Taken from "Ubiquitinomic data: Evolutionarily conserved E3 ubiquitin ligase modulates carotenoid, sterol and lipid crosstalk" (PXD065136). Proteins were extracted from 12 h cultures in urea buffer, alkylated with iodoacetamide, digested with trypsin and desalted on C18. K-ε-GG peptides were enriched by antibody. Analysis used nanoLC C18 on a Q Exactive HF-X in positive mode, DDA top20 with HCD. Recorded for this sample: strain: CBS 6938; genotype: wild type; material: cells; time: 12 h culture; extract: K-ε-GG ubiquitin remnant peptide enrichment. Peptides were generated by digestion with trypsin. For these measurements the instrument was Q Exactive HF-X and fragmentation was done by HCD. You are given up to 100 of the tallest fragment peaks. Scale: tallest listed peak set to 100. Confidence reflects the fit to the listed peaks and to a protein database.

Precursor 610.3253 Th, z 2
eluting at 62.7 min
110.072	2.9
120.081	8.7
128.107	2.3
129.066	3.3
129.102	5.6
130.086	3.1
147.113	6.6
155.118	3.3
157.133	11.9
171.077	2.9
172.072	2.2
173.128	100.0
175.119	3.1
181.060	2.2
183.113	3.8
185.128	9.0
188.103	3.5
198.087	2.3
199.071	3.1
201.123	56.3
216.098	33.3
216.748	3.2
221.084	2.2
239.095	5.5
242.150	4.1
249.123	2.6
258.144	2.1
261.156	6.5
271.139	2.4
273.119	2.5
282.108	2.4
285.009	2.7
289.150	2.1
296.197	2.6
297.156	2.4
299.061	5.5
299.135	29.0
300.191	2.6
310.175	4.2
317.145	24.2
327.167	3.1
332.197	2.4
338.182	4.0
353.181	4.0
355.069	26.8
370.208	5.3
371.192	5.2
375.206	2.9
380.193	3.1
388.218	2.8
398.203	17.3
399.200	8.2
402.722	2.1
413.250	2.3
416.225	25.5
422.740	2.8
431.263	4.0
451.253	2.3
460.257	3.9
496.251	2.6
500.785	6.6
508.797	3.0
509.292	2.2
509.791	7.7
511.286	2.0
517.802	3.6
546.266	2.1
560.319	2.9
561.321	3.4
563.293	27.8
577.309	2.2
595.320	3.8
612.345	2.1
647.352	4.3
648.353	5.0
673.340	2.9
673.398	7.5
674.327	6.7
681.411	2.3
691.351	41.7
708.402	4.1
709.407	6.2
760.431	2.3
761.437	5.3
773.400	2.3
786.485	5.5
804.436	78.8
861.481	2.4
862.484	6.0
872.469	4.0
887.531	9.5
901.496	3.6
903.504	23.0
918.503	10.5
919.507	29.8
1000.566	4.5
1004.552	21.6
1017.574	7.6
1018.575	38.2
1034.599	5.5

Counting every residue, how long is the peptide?
The peptide is 11 residues long.

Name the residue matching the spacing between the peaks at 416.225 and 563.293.
The difference is 147.068, which corresponds to phenylalanine (F), residue mass 147.068.

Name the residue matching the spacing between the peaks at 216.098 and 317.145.
The two peaks differ by 101.047; this matches threonine (T), residue mass 101.048.

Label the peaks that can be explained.
120.081 = imm(F), 175.119 = y1, 188.103 = a2, 198.087 = b2-H2O, 199.071 = b2-NH3, 216.098 = b2, 242.150 = int. IQ, 289.150 = a3, 299.135 = b3-H2O, 317.145 = b3, 398.203 = b4-H2O, 399.200 = y4-NH3, 402.722 = y7²⁺, 416.225 = y4, 511.286 = b5-H2O, 546.266 = y5-NH3, 563.293 = y5, 673.340 = y6-H2O, 674.327 = y6-NH3, 691.351 = y6, 903.504 = y8, 1004.552 = y9

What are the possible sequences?
TNTVIQFPGSR 99%
Likely co-fragmented peptide: TVVGTLSHIYK (2+), giving 147.113 = y1, 201.123 = b2, 300.191 = b3, 310.175 = y2, 560.319 = y4, 647.352 = y5, 760.431 = y6, 861.481 = y7, 918.503 = y8, 1017.574 = y9